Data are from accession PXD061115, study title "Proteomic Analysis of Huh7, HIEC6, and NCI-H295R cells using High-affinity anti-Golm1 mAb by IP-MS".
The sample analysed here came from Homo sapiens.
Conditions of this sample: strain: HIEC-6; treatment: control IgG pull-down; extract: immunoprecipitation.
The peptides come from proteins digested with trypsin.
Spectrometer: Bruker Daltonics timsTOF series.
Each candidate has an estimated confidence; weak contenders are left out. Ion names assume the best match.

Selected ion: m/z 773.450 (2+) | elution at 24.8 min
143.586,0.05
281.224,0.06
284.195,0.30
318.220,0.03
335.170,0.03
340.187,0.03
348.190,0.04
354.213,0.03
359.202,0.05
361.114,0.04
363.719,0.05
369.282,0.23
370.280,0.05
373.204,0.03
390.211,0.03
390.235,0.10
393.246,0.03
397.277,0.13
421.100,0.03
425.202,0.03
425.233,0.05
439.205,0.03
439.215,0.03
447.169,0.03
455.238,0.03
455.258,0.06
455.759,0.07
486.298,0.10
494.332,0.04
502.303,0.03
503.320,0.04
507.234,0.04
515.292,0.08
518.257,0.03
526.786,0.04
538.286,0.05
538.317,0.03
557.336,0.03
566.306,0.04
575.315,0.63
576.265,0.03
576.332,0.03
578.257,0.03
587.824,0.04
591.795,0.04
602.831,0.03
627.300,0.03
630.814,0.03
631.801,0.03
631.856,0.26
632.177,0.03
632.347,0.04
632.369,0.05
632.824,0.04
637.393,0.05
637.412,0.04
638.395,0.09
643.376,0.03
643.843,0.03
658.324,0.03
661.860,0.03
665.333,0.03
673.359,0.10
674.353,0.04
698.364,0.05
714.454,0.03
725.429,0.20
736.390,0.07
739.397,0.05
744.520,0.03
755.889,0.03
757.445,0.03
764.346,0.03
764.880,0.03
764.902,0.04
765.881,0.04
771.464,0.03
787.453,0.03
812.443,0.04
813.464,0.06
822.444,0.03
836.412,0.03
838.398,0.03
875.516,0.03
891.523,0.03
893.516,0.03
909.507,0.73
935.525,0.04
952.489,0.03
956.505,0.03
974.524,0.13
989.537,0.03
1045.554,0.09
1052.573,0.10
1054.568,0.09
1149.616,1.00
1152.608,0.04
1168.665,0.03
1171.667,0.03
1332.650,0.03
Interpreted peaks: b3 (284.195), y7-H2O++ (354.213), a4 (369.282), b4 (397.277), PE[+14.0157]PS internal (425.202), y9++ (455.258), y4 (486.298), b5 (494.332), y10++ (526.786), y5 (557.336), y11-H2O++ (566.306), y11++ (575.315), y12++ (631.856), b6 (637.393), y7 (725.429), y8 (812.443), y9 (909.507), y10 (1052.573), y11 (1149.616)
Top hit: VLALPE[+14.0157]PSPAAPTLR
Estimated confidence: 90%
Modifications: methylation on E6; Calculated monoisotopic mass: 1544.8926 Da; Explained intensity: 55%; Backbone bonds with an ion: 8 of 14; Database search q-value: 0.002; Protein match: Plectin (PLEC, Q15149); Measured neutral mass: 1544.885 Da; Order taken from the database: V1-A3, P9-A10, P12-R15